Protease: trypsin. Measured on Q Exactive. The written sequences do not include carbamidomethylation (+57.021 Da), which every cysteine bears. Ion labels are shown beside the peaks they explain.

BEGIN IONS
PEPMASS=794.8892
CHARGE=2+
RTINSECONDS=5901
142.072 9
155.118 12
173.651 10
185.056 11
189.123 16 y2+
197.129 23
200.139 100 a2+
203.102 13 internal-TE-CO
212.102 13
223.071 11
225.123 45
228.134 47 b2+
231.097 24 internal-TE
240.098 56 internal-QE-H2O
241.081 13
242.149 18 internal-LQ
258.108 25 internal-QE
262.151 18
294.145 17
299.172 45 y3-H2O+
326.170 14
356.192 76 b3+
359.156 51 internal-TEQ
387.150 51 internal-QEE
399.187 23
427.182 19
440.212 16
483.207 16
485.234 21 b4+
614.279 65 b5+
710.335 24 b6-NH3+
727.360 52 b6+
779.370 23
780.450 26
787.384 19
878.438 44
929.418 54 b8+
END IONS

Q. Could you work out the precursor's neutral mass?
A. Computed: 1587.764 Da. Method: (m/z − 1.00728) × 2.

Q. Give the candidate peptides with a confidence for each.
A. NLQEEISDLTEQLG
ID confidence: 99%

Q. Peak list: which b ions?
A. b2, b3, b4, b5, b6 and b8.

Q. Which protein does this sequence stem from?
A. Myosin-6 (Myh6, Q02566), residues 1506 to 1519; the same sequence is also encoded elsewhere (other genes: 1).

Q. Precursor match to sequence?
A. The error is +0.7 ppm, given a calculated m/z of 794.8887.

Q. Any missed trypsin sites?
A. Zero missed sites.